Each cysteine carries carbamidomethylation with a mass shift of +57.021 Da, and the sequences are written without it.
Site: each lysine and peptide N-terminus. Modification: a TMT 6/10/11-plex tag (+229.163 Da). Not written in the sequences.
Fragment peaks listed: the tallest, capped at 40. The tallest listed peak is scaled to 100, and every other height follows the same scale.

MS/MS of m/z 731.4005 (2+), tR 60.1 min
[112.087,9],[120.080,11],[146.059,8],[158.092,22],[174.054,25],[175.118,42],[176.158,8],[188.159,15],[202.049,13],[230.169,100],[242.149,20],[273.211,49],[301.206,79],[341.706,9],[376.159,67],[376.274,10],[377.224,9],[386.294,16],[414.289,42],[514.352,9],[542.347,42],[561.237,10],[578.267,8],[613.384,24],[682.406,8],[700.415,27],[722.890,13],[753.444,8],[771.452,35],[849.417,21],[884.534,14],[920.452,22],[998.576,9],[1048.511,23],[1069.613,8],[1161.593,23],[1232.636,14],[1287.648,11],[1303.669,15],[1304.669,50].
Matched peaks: 112.087 -> immonium R-NH3; 158.092 -> y1-NH3; 175.118 -> y1; 230.169 -> whole tag; 242.149 -> int LQ; 273.211 -> a1; 301.206 -> b1; 376.159 -> y2-NH3; 386.294 -> a2; 414.289 -> b2; 514.352 -> a3; 542.347 -> b3; 561.237 -> y4-NH3; 578.267 -> y4; 613.384 -> b4; 682.406 -> b5-H2O; 700.415 -> b5; 722.890 -> precursor-NH3^2+; 753.444 -> b6-H2O; 771.452 -> b6; 849.417 -> y7; 884.534 -> b7; 920.452 -> y8; 998.576 -> b8; 1048.511 -> y9; 1069.613 -> b9; 1161.593 -> y10
Putative peptide: ALQASALNAW[Dioxidation]R
Probability correct: 90%
Modified residues: dioxidation on W10; Molecular formula: C61[13C]4H105N18[15N]O19; Theoretical neutral mass: 1460.7939 Da; Share of listed intensity explained: 79%; Cleavages seen: 10 of 10; From protein: Fructose-bisphosphate aldolase C (Aldoc, P05063); Observed mass: 1460.786 Da; Order taken from the database: none

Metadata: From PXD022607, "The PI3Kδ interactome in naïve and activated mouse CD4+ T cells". Sampled organism(s): Mus musculus. For digestion, trypsin was used. Spectra from Q Exactive Plus, fragmentation method HCD.